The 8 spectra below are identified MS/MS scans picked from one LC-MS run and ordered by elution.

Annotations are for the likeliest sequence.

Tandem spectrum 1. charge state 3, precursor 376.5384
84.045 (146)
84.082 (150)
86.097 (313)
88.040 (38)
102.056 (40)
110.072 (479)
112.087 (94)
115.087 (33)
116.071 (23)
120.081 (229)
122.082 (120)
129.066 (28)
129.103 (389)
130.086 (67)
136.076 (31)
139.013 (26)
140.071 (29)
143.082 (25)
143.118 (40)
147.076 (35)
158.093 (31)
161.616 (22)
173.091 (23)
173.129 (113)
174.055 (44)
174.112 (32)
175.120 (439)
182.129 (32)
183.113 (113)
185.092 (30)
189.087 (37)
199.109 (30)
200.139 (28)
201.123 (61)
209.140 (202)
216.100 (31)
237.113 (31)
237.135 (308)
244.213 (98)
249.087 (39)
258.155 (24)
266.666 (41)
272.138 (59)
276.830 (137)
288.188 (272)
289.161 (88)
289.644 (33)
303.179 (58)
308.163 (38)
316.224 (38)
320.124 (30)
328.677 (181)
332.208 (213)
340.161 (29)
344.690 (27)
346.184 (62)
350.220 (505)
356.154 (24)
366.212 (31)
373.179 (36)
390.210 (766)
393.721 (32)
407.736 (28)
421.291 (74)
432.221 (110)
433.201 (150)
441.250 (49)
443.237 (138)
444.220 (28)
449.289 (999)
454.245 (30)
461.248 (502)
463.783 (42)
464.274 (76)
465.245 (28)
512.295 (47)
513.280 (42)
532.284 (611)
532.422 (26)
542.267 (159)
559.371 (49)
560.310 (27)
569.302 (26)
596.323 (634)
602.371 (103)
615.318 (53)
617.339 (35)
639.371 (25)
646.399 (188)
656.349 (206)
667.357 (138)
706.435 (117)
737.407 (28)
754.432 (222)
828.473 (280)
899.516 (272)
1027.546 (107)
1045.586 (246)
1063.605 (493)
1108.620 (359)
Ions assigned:
| m/z | ion |
|---|---|
| 175.120 | y1 |
| 289.161 | y2 |
| 390.210 | y3 |
| 461.248 | y4 |
| 532.284 | y5 |
| 340.161 | y6++ |
| 237.135 | b2 |
| 350.220 | b3 |
| 449.289 | b4 |
| 596.323 | b5 |
| 667.357 | b6 |
| 158.093 | y1-NH3 |
| 272.138 | y2-NH3 |
| 373.179 | y3-NH3 |
| 443.237 | y4-H2O |
| 444.220 | y4-NH3 |
| 615.318 | y6-CH4SO |
| 308.163 | y6-CH4SO++ |
| 332.208 | b3-H2O |
| 209.140 | a2 |
| 421.291 | a4 |
| 115.087 | internal AA-CO |
| 143.082 | internal AA |
| 173.091 | internal AT |
| 216.100 | internal TN |
| 86.097 | imm(L/I) |
| 110.072 | imm(H) |
| 112.087 | imm(R-NH3) |
Ranking: {"HVIVM[Oxidation]AATNR": 0.99}
Molecular formula: C47H82N16O14S
Monoisotopic mass: 1126.5917 Da
Share of listed intensity explained: 51%
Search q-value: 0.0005
Observed mass: 1126.593 Da

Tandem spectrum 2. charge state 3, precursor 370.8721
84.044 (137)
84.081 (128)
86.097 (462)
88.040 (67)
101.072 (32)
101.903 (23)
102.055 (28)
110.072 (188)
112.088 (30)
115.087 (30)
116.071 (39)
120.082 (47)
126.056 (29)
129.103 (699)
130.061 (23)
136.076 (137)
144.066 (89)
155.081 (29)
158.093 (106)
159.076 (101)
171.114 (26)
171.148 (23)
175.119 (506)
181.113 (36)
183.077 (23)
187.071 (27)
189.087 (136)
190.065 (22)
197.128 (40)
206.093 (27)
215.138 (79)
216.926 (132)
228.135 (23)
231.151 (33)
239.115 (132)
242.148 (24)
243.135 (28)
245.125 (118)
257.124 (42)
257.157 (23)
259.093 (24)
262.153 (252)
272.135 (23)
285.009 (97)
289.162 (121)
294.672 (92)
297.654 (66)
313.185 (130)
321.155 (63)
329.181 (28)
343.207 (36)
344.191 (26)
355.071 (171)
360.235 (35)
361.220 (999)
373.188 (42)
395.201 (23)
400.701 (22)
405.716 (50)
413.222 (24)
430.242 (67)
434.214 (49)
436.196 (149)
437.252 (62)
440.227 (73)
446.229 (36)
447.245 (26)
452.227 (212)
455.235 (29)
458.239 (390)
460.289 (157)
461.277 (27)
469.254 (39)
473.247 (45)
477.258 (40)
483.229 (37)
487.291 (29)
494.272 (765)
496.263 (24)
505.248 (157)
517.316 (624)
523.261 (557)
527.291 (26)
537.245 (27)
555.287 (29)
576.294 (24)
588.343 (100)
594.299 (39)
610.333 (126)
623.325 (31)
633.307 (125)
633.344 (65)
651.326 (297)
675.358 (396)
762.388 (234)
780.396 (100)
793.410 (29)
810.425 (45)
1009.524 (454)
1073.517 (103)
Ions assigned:
| m/z | ion |
|---|---|
| 175.119 | y1 |
| 262.153 | y2 |
| 361.220 | y3 |
| 181.113 | y3++ |
| 460.289 | y4 |
| 517.316 | y5 |
| 588.343 | y6 |
| 294.672 | y6++ |
| 239.115 | b2 |
| 395.201 | b4 |
| 452.227 | b5 |
| 523.261 | b6 |
| 594.299 | b7 |
| 297.654 | b7++ |
| 651.326 | b8 |
| 158.093 | y1-NH3 |
| 245.125 | y2-NH3 |
| 343.207 | y3-H2O |
| 344.191 | y3-NH3 |
| 434.214 | b5-H2O |
| 505.248 | b6-H2O |
| 576.294 | b7-H2O |
| 633.307 | b8-H2O |
| 623.325 | a8 |
| 228.135 | internal AGV |
| 257.124 | internal GGAA |
| 110.072 | imm(H) |
| 112.088 | imm(R-NH3) |
Ranking: {"HTVGGAAGVVSR": 0.99}
Molecular formula: C46H79N17O15
Monoisotopic mass: 1109.5942 Da
Share of listed intensity explained: 42%
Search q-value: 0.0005
Observed mass: 1109.594 Da

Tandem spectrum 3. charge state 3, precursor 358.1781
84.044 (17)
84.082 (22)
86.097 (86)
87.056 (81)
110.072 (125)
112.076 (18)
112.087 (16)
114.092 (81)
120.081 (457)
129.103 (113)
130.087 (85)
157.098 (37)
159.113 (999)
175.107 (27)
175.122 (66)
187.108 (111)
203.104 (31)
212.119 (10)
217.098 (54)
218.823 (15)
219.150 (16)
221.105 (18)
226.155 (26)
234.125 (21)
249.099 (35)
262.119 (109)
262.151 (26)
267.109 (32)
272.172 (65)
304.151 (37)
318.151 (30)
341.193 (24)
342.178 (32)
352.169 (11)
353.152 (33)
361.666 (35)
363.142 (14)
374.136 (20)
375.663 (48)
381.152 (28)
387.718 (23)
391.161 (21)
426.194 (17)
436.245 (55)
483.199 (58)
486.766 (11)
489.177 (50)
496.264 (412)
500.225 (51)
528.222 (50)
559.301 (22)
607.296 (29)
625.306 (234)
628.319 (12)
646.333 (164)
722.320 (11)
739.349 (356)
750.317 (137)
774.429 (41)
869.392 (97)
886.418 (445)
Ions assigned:
| m/z | ion |
|---|---|
| 175.122 | y1 |
| 262.151 | y2 |
| 496.264 | y4 |
| 625.306 | y5 |
| 739.349 | y6 |
| 886.418 | y7 |
| 187.108 | b2 |
| 341.193 | y3-H2O |
| 342.178 | y3-NH3 |
| 607.296 | y5-H2O |
| 304.151 | y5-H2O++ |
| 722.320 | y6-NH3 |
| 361.666 | y6-NH3++ |
| 869.392 | y7-NH3 |
| 159.113 | a2 |
| 234.125 | internal FN-CO |
| 249.099 | internal EH-H2O |
| 262.119 | internal FN |
| 267.109 | internal EH |
| 363.142 | internal NEH-H2O |
| 381.152 | internal NEH |
| 391.161 | internal FNE |
| 528.222 | internal FNEH |
| 84.044 | imm(E-H2O) |
| 87.056 | imm(N) |
| 110.072 | imm(H) |
| 112.087 | imm(R-NH3) |
| 120.081 | imm(F) |
Ranking: {"SVFNEHPSR": 0.99}
Molecular formula: C46H69N15O15
Monoisotopic mass: 1071.5098 Da
Share of listed intensity explained: 72%
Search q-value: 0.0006
Observed mass: 1071.512 Da

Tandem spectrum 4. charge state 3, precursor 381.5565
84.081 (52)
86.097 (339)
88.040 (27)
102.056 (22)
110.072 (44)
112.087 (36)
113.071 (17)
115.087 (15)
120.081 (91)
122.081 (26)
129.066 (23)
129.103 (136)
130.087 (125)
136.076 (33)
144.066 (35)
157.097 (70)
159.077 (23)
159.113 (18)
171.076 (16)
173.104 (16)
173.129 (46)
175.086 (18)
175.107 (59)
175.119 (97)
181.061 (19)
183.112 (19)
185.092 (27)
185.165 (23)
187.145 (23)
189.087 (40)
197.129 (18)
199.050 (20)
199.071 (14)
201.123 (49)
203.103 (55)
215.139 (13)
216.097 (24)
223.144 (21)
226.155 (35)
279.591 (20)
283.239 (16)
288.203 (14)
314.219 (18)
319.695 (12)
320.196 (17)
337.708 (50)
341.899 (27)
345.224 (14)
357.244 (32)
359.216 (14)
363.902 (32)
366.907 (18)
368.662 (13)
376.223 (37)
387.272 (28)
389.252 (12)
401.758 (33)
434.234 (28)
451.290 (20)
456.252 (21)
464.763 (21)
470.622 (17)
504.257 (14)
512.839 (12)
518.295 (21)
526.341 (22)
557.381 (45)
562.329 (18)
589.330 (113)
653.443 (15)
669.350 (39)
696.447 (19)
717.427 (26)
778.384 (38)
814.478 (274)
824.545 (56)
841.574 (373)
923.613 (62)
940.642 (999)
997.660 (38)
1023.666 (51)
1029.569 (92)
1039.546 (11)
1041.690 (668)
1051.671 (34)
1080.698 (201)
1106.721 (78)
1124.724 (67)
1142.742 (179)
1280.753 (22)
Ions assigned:
| m/z | ion |
|---|---|
| 175.119 | y1 |
| 389.252 | y3 |
| 518.295 | y4 |
| 589.330 | y5 |
| 717.427 | y6 |
| 359.216 | y6++ |
| 814.478 | y7 |
| 464.763 | y8++ |
| 1029.569 | y9 |
| 215.139 | b2 |
| 456.252 | y8-NH3++ |
| 197.129 | b2-H2O |
| 187.145 | a2 |
| 84.081 | imm(K-NH3) |
| 86.097 | imm(L/I) |
| 102.056 | imm(E) |
| 112.087 | imm(R-NH3) |
Ranking: {"ITNPKAEITR": 0.99}
Molecular formula: C49H87N15O16
Monoisotopic mass: 1141.6455 Da
Share of listed intensity explained: 20%
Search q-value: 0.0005
Observed mass: 1141.648 Da
Probable second peptide in the scan: TTVKRGLVLR, 3+, precursor 381.58. Ions: b2 203.103, y2 288.203, y3 387.272, y5 557.381, y7 841.574, y8 940.642, y9 1041.690

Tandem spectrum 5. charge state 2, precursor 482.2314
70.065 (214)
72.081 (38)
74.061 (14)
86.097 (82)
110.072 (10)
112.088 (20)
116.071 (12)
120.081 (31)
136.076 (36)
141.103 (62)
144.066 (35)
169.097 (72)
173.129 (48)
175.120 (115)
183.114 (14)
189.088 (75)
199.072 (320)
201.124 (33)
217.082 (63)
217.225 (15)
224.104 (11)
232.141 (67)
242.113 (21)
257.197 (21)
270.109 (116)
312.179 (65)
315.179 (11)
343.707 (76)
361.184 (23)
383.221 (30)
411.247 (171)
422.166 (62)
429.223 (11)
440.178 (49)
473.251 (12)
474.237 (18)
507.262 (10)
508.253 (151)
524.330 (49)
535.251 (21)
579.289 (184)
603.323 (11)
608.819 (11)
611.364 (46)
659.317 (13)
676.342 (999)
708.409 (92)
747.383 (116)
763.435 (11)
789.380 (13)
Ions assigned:
| m/z | ion |
|---|---|
| 175.120 | y1 |
| 232.141 | y2 |
| 361.184 | y3 |
| 508.253 | y4 |
| 579.289 | y5 |
| 676.342 | y6 |
| 747.383 | y7 |
| 217.082 | b2 |
| 659.317 | y6-NH3 |
| 199.072 | b2-H2O |
| 270.109 | b3-H2O |
| 189.088 | a2 |
| 141.103 | internal AP-CO |
| 169.097 | internal AP |
| 70.065 | imm(P) |
| 74.061 | imm(T) |
| 112.088 | imm(R-NH3) |
| 120.081 | imm(F) |
Ranking: {"DTAPAFEGR": 0.99}
Molecular formula: C41H62N12O15
Monoisotopic mass: 962.4458 Da
Share of listed intensity explained: 70%
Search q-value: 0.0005
Observed mass: 962.448 Da

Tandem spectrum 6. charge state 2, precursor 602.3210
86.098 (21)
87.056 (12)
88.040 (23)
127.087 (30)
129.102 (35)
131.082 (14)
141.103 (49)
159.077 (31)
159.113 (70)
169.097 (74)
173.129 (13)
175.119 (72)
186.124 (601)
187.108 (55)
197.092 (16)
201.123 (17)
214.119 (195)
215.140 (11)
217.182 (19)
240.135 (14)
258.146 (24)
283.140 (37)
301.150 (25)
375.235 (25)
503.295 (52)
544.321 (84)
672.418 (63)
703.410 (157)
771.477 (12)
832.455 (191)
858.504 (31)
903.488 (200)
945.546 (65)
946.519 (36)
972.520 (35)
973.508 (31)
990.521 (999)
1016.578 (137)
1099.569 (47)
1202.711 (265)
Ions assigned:
| m/z | ion |
|---|---|
| 175.119 | y1 |
| 375.235 | y3 |
| 503.295 | y4 |
| 703.410 | y6 |
| 832.455 | y7 |
| 903.488 | y8 |
| 990.521 | y9 |
| 214.119 | b2 |
| 301.150 | b3 |
| 972.520 | y9-H2O |
| 197.092 | b2-NH3 |
| 283.140 | b3-H2O |
| 87.056 | a1 |
| 186.124 | a2 |
| 131.082 | internal SA-CO |
| 159.077 | internal SA |
| 173.129 | internal TV-CO |
| 201.123 | internal TV |
Ranking: {"NVSAETVQTVR": 0.99}
Molecular formula: C49H86N16O19
Monoisotopic mass: 1202.6255 Da
Share of listed intensity explained: 69%
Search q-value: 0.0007
Observed mass: 1202.627 Da
Probable second peptide in the scan: SVASSVKGVVNR, 2+, precursor 601.85. Ions: b2 187.108, b3 258.146, y5 544.321, y6 672.418, y9 945.546

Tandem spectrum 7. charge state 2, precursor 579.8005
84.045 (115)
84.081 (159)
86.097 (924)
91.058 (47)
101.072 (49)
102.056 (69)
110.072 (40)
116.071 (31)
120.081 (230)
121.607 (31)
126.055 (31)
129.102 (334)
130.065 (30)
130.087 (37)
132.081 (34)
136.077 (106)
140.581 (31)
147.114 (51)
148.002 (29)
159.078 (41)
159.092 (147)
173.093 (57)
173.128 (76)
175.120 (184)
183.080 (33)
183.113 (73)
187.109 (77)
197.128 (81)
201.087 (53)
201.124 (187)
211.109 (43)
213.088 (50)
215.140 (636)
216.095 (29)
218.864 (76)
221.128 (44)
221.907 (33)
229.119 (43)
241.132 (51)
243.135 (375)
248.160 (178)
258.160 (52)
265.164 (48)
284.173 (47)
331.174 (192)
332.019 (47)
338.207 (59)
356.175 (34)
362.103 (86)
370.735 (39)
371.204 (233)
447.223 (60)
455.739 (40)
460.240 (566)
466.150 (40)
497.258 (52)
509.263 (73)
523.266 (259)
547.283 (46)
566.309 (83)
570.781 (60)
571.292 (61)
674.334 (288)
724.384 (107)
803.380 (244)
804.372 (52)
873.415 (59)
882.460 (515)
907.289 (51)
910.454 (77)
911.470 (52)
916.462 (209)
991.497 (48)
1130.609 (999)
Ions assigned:
| m/z | ion |
|---|---|
| 147.114 | y1 |
| 248.160 | y2 |
| 460.240 | y4 |
| 674.334 | y6 |
| 803.380 | y7 |
| 916.462 | y8 |
| 243.135 | b2 |
| 129.102 | y1-H2O |
| 130.087 | y1-NH3 |
| 338.207 | b3-H2O |
| 102.056 | a1 |
| 215.140 | a2 |
| 571.292 | precursor-NH3++ |
| 84.045 | imm(E-H2O) |
| 84.081 | imm(K-NH3) |
| 86.097 | imm(L/I) |
Ranking: {"EIIEVDPDTK": 0.99}
Molecular formula: C50H83N11O20
Monoisotopic mass: 1157.5816 Da
Share of listed intensity explained: 44%
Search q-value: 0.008
Observed mass: 1157.586 Da

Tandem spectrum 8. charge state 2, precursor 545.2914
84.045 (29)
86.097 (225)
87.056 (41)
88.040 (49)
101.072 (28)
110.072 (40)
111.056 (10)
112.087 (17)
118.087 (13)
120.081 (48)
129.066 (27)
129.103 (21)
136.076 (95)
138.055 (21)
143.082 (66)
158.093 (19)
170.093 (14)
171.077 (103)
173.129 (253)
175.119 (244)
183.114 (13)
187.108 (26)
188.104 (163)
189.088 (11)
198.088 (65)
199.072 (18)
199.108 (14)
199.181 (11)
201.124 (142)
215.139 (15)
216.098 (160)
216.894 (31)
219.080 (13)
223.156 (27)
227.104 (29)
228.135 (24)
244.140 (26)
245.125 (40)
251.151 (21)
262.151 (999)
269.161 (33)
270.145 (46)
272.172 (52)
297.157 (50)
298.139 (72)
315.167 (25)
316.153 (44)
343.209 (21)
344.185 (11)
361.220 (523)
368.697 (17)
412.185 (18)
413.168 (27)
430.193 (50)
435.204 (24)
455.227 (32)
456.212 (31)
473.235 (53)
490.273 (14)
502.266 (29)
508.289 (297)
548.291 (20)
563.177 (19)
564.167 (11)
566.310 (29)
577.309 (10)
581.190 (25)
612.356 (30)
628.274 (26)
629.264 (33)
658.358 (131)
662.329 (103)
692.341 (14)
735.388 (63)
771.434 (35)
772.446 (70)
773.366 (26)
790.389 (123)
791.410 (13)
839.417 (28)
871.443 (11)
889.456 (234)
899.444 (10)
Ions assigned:
| m/z | ion |
|---|---|
| 175.119 | y1 |
| 435.204 | y3 |
| 548.291 | y4 |
| 662.329 | y5 |
| 790.389 | y6 |
| 889.456 | y7 |
| 201.124 | b2 |
| 158.093 | y1-NH3 |
| 773.366 | y6-NH3 |
| 871.443 | y7-H2O |
| 183.114 | b2-H2O |
| 173.129 | a2 |
| 84.045 | imm(E-H2O) |
| 86.097 | imm(L/I) |
| 87.056 | imm(N) |
| 101.072 | imm(Q) |
| 112.087 | imm(R-NH3) |
Ranking: {"TVVQNLMER": 0.99}
Molecular formula: C45H80N14O15S
Monoisotopic mass: 1088.5648 Da
Share of listed intensity explained: 27%
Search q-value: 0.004
Observed mass: 1088.568 Da

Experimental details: Material from Homo sapiens was analysed. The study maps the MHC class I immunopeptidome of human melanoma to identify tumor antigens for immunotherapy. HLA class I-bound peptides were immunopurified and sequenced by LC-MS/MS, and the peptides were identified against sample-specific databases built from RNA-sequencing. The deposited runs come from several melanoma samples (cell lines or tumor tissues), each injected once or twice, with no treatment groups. Experimental condition: extract: MHC class I immunoprecipitated peptides. Keep in mind that nobody digested this sample with a protease before measuring it. The spectra were recorded on orbitrap.